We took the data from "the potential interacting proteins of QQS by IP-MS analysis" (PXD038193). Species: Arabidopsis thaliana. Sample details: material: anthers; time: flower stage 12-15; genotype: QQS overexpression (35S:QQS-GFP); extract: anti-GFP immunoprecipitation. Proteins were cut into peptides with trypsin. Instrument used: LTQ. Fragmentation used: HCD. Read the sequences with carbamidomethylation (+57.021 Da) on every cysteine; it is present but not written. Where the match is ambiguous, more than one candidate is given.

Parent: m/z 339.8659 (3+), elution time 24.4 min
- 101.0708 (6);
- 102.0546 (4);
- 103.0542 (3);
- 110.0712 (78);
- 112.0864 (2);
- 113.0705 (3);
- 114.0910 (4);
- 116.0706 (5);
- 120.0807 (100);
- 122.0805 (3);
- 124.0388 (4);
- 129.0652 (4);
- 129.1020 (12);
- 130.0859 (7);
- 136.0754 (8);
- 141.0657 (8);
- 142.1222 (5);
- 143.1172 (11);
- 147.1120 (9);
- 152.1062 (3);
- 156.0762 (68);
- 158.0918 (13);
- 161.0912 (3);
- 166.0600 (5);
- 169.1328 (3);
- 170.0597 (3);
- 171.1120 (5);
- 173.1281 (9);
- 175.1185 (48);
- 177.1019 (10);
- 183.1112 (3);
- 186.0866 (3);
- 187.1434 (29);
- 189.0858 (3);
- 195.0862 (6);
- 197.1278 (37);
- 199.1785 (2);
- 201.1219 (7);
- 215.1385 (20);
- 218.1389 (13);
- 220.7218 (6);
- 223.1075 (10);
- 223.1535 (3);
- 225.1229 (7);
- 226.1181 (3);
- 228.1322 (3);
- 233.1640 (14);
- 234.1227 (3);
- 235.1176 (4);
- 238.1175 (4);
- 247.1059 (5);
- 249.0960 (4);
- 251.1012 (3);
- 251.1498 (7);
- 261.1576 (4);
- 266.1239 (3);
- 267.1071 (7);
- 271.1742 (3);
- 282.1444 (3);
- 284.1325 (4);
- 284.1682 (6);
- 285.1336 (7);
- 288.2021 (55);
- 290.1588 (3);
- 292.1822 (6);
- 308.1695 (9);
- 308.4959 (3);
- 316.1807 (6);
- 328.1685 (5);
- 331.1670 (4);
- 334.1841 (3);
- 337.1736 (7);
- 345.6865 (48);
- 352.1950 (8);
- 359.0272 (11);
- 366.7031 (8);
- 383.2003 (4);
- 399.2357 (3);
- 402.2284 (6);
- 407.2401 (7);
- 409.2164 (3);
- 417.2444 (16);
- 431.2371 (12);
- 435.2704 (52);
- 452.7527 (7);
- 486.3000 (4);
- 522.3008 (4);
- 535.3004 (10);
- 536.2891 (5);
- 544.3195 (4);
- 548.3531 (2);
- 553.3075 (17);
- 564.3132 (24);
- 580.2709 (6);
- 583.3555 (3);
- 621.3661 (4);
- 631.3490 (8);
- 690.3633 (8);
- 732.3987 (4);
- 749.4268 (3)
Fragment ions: 156.0762 is y_1, 284.1325 is y_2, 383.2003 is y_3, 553.3075 is y_5, 690.3633 is y_6, 345.6865 is y_6++, 402.2284 is y_7++, 452.7527 is y_8++, 215.1385 is b_2, 522.3008 is b_5, 266.1239 is y_2-H2O, 267.1071 is y_2-NH3, 337.1736 is y_6-NH3++, 197.1278 is b_2-H2O, 187.1434 is a_2, 308.1695 is internal LHG, 334.1841 is internal TLH-H2O, 352.1950 is internal TLH, 407.2401 is internal HGLV, 409.2164 is internal TLHG, 101.0708 is imm. Q, 110.0712 is imm. H
Leading candidate: LTLHGLVQH
Assignment confidence: 0.99
Mass error: -0.8 ppm; Share of listed intensity explained: 36%; Bonds covered: 8 of 8; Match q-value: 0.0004; Stretches of unproven order: none